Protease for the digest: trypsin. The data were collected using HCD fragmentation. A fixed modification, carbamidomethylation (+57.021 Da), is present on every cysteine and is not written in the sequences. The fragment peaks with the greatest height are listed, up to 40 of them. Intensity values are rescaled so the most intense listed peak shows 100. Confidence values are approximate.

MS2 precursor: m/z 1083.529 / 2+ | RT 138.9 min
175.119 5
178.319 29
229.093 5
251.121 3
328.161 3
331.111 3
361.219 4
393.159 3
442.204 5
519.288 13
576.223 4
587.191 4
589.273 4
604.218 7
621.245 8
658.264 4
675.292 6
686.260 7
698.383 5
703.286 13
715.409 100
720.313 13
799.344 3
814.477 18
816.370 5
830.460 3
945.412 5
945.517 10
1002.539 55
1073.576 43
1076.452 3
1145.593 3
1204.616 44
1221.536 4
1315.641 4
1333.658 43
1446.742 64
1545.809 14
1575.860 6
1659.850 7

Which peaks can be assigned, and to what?
175.12	y1 +R
361.22	y3 +SV
519.29	y5 +GT
715.41	y7 +PV
814.48	y8 +V
945.52	y9 +M
1002.54	y10 +G
1073.58	y11 +A
1204.62	y12 +M
1333.66	y13 +E
1446.74	y14 +L
1545.81	y15 +V
1659.85	y16 +N
393.16	b3 +MFN
621.25	b5 +NN
720.31	b6 +V
1221.54	b11
698.38	y7-NH3
1315.64	y13-H2O
604.22	b5-NH3
703.29	b6-NH3
816.37	b7-NH3
945.41	b8-NH3
1076.45	b9-NH3
251.12	a2
229.09	int. NN
328.16	int. NNV
442.20	int. NNNV

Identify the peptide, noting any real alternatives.
MFNNNVLEMAGMVPVGTSVR
Reliability: secure

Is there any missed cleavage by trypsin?
None were missed.

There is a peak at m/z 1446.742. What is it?
The annotation at m/z 1446.742 is y14, which stands for the last 14 residues (LEMAGMVPVGTSVR), charge 1+.